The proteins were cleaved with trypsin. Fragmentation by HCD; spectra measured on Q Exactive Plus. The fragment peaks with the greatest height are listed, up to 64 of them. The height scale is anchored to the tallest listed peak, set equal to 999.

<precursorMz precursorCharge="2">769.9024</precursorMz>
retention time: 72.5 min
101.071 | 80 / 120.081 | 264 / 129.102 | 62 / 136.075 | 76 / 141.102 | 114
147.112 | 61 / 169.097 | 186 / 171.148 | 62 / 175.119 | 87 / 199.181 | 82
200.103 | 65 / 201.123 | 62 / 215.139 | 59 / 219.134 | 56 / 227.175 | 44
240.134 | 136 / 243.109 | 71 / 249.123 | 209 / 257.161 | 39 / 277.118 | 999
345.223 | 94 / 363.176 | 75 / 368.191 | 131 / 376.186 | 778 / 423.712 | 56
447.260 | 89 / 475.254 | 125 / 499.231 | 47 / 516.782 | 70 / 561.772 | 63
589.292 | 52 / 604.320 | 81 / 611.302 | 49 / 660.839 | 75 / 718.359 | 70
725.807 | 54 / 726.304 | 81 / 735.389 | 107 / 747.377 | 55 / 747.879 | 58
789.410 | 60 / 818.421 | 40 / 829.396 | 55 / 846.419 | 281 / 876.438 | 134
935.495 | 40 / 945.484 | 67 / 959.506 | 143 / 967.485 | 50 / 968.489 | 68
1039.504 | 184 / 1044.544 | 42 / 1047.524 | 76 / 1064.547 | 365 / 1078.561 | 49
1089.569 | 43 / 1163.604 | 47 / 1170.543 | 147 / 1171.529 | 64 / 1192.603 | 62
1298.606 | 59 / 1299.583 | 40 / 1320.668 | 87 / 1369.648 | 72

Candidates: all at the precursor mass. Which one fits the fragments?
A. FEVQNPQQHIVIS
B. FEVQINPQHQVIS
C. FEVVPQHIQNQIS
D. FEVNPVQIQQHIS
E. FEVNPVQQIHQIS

Final answer: C, FEVVPQHIQNQIS. Matched b and y ions: 7 for A, 7 for B, 12 for C, 6 for D and 7 for E.

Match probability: 0.99
Marked peaks: 101.071 is immonium Q | 120.081 is immonium F | 201.123 is y2-18 | 219.134 is y2 | 243.109 is int QN | 249.123 is a2 | 277.118 is b2 | 363.176 is int PQH | 376.186 is b3 | 447.260 is a4 | 475.254 is b4 | 589.292 is y5 | 604.320 is int PQHIQ | 660.839 is b11^2 | 718.359 is int PQHIQN | 967.485 is y8 | 1047.524 is y9-17 | 1064.547 is y9 | 1078.561 is b9 | 1163.604 is y10 | 1192.603 is b10 | 1320.668 is b11